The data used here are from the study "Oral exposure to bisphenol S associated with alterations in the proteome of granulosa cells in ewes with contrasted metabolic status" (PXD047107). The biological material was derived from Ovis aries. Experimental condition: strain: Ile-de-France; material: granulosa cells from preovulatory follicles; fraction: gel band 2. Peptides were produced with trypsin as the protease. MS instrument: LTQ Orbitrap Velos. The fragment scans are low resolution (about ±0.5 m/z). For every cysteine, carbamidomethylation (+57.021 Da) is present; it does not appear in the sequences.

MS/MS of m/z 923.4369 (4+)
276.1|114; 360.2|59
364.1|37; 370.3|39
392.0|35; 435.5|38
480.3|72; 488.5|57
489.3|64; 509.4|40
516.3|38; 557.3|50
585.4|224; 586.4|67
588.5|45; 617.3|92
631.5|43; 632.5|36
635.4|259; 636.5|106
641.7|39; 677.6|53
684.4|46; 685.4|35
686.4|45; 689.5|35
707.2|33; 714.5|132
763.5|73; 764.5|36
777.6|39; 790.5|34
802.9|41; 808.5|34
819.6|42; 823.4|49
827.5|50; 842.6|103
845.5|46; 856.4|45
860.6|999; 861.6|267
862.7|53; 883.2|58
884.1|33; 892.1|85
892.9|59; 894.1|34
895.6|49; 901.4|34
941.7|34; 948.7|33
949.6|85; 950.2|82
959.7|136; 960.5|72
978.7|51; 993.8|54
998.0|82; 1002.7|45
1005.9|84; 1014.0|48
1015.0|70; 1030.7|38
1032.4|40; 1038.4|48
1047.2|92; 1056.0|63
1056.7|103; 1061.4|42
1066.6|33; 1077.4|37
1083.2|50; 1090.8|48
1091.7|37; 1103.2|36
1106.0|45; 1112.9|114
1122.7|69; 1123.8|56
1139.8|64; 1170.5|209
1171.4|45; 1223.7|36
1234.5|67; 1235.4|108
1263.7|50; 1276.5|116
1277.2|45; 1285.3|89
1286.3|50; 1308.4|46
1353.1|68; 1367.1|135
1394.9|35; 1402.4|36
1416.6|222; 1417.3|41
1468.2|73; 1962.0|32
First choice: unidentified